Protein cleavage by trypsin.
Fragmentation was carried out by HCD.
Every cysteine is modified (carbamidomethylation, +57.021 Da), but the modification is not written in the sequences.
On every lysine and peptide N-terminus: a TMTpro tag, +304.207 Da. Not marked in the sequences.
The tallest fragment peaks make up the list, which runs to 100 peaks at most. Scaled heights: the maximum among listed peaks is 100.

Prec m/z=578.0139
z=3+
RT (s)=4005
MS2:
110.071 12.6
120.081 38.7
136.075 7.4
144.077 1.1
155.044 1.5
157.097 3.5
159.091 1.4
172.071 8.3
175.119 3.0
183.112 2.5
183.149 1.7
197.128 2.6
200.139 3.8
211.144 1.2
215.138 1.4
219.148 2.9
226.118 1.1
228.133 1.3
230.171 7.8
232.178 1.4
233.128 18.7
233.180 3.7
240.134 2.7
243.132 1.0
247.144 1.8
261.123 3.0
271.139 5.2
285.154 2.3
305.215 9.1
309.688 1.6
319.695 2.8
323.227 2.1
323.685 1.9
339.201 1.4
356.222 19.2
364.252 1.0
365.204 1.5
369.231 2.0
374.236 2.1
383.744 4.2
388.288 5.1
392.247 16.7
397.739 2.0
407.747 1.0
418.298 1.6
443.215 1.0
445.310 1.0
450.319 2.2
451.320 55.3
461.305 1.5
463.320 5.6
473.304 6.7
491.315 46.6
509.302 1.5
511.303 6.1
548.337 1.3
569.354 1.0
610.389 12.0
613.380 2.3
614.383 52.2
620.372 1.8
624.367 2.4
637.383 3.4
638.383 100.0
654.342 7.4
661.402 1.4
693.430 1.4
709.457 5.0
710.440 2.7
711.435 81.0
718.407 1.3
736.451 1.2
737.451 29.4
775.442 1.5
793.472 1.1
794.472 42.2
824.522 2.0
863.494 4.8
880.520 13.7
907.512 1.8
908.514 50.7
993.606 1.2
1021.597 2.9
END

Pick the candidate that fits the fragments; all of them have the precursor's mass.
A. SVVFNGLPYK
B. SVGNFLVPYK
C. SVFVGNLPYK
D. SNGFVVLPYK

C
Matched b and y ions by option: 10 for A, 8 for B, 12 for C and 8 for D.

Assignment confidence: firm, 99%
Ion assignments:
imm. F 120.081
imm. Y 136.075
internal GN-CO 144.077
internal VG 157.097
internal GN 172.071
internal LP-CO 183.149
internal NL-CO 200.139
internal LP 211.144
internal VF-CO 219.148
internal NL 228.133
internal PY-CO 233.128
internal VF 247.144
internal PY 261.123
internal VGN 271.139
internal GNL 285.154
tag ion 305.215
y3^2+ 356.222
a1 364.252
b1 392.247
y1 451.320
a2 463.320
b2-H2O 473.304
b2 491.315
a3 610.389
y2 614.383
b3-H2O 620.372
b3 638.383
y3-H2O 693.430
a4 709.457
y3 711.435
b4 737.451
b5 794.472
y4 824.522
a6 880.520
b6 908.514
a7 993.606
b7 1021.597